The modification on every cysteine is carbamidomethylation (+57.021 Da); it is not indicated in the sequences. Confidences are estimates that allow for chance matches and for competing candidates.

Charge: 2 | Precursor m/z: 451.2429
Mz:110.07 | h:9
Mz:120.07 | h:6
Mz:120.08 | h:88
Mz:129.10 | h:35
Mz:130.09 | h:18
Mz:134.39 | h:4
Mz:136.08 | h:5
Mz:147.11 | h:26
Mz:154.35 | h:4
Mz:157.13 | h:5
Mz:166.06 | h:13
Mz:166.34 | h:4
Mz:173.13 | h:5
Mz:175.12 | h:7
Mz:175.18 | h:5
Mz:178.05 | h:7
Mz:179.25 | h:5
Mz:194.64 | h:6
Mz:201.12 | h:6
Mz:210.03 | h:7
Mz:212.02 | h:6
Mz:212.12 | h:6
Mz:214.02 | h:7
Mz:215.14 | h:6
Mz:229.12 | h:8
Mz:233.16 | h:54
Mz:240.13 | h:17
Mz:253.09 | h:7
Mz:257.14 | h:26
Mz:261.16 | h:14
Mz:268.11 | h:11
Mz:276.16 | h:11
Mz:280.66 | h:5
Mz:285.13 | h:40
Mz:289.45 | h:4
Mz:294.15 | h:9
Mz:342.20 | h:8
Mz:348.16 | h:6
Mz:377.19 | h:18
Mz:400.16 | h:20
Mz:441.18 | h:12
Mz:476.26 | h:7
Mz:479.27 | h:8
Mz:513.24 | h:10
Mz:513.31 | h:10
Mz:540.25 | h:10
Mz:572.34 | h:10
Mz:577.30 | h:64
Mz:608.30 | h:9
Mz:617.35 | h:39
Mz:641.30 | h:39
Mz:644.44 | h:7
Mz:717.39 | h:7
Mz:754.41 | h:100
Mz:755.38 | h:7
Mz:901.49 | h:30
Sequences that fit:
* FHDLLEK 95%
Mods: none
Chemical formula: C42H64N10O12
Precursor mass error: +0.8 ppm
Backbone bonds with an ion: 5 of 6
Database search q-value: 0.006
Protein's organism: Drosophila melanogaster
Observed mass: 900.471 Da
Matched peaks: 110.07 [imm(H)], 120.08 [imm(F)], 129.10 [y1-H2O], 130.09 [y1-NH3], 147.11 [y1], 201.12 [int(DL-CO)], 229.12 [int(DL)], 253.09 [int(HD)], 257.14 [a2], 276.16 [y2], 285.13 [b2], 342.20 [int(DLL)], 400.16 [b3], 479.27 [int(HDLL)], 617.35 [y5], 754.41 [y6], 755.38 [b6]

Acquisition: Sample: Drosophila melanogaster. The sample: strain: S2 cell line; material: cells; extract: anti-HA immunoprecipitate, in-gel digest. Proteolysis: trypsin. Acquisition was done on Orbitrap Fusion Lumos. Note that fragments of known charge are reported as if singly charged.